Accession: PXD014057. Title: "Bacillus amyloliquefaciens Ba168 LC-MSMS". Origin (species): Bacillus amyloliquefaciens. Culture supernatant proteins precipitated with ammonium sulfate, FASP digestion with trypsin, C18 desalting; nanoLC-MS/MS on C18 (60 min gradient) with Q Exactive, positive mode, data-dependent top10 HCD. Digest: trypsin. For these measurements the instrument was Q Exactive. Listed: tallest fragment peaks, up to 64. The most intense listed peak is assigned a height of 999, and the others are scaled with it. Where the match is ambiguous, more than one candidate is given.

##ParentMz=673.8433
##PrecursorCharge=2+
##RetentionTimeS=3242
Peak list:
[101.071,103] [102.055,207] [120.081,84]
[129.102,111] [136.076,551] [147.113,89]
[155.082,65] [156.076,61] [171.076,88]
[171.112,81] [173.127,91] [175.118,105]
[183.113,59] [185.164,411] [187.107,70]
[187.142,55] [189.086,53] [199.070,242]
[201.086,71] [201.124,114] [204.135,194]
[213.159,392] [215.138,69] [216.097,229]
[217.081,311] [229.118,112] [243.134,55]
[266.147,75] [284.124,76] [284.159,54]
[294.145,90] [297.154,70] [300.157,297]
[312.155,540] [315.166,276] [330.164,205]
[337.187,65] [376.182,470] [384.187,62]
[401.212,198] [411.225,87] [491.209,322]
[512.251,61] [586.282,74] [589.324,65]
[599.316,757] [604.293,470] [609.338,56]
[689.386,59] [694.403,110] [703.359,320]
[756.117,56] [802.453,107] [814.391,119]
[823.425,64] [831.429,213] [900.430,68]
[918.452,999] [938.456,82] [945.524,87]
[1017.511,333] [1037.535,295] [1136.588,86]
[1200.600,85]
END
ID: ESIVSQVLDGDGK
Est. probability: 0.99
Calculated mass: 1345.6725 Da
Order taken from the database: E1-S2, G10-D11
Explained peaks: [(101.071, "immonium Q"), (102.055, "a1"), (129.102, "y1-H2O"), (147.113, "y1"), (173.127, "SI-CO internal"), (183.113, "SI-H2O internal"), (185.164, "IV-CO internal"), (187.107, "y2-NH3"), (189.086, "a2"), (199.070, "b2-H2O"), (201.124, "SI internal"), (204.135, "y2"), (213.159, "IV internal"), (216.097, "SQ internal"), (217.081, "b2"), (229.118, "LD internal"), (297.154, "VSQ-H2O internal"), (312.155, "b3-H2O"), (315.166, "VSQ internal"), (330.164, "b3"), (376.182, "y4"), (411.225, "b4-H2O"), (491.209, "y5"), (586.282, "y6-H2O"), (604.293, "y6"), (703.359, "y7"), (814.391, "y8-NH3"), (831.429, "y8"), (900.430, "y9-H2O"), (918.452, "y9"), (1017.511, "y10"), (1200.600, "y12-NH3")]